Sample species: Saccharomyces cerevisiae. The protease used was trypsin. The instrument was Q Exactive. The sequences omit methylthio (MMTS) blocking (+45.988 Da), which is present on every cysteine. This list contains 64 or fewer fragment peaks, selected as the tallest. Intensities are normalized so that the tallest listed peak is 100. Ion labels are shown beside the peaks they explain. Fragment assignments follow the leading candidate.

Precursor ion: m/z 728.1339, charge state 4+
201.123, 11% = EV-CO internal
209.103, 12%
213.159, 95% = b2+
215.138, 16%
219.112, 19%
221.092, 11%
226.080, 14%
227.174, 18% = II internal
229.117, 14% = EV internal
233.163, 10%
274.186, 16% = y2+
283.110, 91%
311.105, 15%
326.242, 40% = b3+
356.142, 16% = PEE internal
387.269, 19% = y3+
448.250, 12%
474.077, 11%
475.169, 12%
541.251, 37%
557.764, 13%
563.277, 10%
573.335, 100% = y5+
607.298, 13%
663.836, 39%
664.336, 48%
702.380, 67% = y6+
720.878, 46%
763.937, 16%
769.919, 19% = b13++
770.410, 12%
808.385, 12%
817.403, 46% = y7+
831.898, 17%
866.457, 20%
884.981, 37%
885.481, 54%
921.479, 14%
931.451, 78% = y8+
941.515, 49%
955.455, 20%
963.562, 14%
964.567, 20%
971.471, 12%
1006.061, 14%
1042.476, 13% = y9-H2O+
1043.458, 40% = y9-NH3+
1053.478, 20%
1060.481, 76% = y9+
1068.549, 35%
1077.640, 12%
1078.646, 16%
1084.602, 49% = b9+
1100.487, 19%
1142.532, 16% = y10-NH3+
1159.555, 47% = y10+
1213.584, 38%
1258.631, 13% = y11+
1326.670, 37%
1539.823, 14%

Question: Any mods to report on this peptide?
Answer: Yes. Reportable: oxidation on M7.

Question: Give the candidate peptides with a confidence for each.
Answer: LVIIENM(ox)VRPEEVLVVENDEGEIVR (highly likely, 90%)

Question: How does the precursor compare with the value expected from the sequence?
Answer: The error is -5.2 ppm relative to the theoretical m/z of 728.1377.

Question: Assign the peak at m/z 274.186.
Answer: The peak at m/z 274.186 belongs to y2+, i.e. the last 2 residues (VR), charge 1+.